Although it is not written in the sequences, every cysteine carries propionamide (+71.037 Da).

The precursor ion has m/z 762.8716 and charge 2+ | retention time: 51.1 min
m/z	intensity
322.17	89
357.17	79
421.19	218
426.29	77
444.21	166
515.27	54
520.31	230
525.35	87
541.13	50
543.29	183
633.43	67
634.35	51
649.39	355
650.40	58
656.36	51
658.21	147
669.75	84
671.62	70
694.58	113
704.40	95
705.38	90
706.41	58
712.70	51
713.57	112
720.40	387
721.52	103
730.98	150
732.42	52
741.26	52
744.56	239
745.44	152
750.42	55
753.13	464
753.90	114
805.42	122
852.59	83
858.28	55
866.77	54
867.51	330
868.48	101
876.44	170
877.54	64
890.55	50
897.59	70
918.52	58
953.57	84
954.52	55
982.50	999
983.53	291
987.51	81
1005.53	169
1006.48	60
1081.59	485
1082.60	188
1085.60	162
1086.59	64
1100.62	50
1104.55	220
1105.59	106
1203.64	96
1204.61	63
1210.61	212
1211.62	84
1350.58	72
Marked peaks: 322.17: y(2); 421.19: y(3); 520.31: y(4); 649.39: y(5); 720.40: y(6); 867.51: y(7); 982.50: y(8); 1081.59: y(9); 1210.61: y(10); 669.75: y(12)(2+); 713.57: y(13)(2+); 444.21: b(5); 543.29: b(6); 658.21: b(7); 805.42: b(8); 876.44: b(9); 1005.53: b(10); 1104.55: b(11); 1203.64: b(12); 1350.58: b(13); 704.40: y(13)-H2O(2+); 426.29: b(5)-H2O; 525.35: b(6)-H2O; 858.28: b(9)-H2O; 987.51: b(10)-H2O; 515.27: a(6); 650.40: y(5) M+1; 721.52: y(6) M+1; 868.48: y(7) M+1; 877.54: b(9) M+1; 983.53: y(8) M+1; 1006.48: b(10) M+1; 1082.60: y(9) M+1; 1105.59: b(11) M+1; 1204.61: b(12) M+1; 1211.62: y(10) M+1
Plausible peptides:
* VSGAEVDFAEVVM(+15.99)R [0.99]
PTMs: oxidation on M13; Chemical formula: C65H105N17O23S; Error: -0.2 ppm; Share of listed intensity explained: 70%; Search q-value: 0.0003; Measured neutral mass: 1523.729 Da; Residues the ladder does not order: G3-A4

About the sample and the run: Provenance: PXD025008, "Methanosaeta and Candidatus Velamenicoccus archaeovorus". The sample was digested using trypsin. Fragmentation: CID; instrument: LTQ Orbitrap Velos. Fragment tolerance: 0.5 m/z.